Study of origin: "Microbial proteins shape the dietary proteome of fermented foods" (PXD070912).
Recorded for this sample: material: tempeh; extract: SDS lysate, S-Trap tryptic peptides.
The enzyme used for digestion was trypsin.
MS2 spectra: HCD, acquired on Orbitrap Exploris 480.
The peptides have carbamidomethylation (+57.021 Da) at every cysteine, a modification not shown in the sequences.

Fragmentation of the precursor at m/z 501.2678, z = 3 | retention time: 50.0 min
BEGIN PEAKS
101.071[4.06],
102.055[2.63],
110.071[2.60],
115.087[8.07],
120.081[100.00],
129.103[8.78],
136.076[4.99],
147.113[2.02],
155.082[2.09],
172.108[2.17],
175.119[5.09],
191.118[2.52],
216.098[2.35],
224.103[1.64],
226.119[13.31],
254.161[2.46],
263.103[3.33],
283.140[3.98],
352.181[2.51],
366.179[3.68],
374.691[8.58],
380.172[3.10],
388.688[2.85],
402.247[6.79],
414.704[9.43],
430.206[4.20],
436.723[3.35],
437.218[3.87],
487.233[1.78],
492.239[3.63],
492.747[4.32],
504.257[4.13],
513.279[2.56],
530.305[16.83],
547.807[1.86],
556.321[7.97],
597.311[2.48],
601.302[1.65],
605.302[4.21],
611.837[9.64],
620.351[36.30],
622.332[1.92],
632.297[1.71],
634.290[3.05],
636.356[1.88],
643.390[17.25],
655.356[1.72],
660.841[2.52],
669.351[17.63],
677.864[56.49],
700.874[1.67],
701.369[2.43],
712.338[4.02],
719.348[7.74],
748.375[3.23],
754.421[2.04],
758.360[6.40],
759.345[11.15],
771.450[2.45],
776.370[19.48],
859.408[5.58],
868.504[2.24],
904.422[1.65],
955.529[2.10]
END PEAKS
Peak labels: 175.12: y1 +R, 402.25: y3 +NL, 530.31: y4 +Q, 643.39: y5 +L, 771.45: y6 +Q, 868.50: y7 +P, 955.53: y8 +S, 556.32: y9^2 +R, 620.35: y10^2 +Q, 677.86: y11^2 +N[+0.9840], 263.10: b2 +FN[+0.9840], 634.29: b5 +QRS, 366.18: b6^2 +P, 859.41: b7 +Q, 430.21: b7^2, 513.28: y4-17, 754.42: y6-17, 547.81: y9-17^2, 611.84: y10-17^2, 669.35: y11-17^2, 226.12: int(PQ), 101.07: imm. Q, 120.08: imm. F
Assignment: FN[+0.9840]QRSPQLQNLR - firm, 99%
Calculated mass: 1500.7797 Da | Backbone bonds with an ion: 10 of 11 | Observed mass: 1500.782 Da